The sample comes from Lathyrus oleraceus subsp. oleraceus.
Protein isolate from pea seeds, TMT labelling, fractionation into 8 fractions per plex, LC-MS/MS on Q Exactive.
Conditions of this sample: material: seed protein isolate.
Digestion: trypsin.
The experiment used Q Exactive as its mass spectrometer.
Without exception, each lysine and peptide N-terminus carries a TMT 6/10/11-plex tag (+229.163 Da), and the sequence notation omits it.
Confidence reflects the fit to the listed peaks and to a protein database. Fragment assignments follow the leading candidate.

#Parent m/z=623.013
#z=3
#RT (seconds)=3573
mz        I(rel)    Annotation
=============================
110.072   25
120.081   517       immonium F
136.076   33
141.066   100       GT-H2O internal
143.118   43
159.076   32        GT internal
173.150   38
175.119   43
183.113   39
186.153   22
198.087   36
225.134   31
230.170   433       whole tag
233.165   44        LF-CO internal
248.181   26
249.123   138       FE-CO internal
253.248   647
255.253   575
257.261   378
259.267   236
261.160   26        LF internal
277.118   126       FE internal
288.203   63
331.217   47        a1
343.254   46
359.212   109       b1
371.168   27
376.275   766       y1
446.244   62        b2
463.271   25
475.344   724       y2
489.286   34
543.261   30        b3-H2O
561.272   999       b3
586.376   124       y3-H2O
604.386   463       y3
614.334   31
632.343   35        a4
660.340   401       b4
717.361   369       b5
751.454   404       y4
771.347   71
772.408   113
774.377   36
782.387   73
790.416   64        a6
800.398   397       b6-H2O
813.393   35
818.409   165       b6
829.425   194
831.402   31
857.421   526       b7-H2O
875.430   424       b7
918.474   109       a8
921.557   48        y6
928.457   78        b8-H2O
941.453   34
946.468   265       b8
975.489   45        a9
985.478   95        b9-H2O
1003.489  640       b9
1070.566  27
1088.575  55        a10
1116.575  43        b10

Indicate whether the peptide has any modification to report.
None.

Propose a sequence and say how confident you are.
ESDVGTGAGLFEVK
Est. probability: 99%

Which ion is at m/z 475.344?
m/z: 475.344 | Ion: y2 | Description: the last 2 residues (VK), charge 1+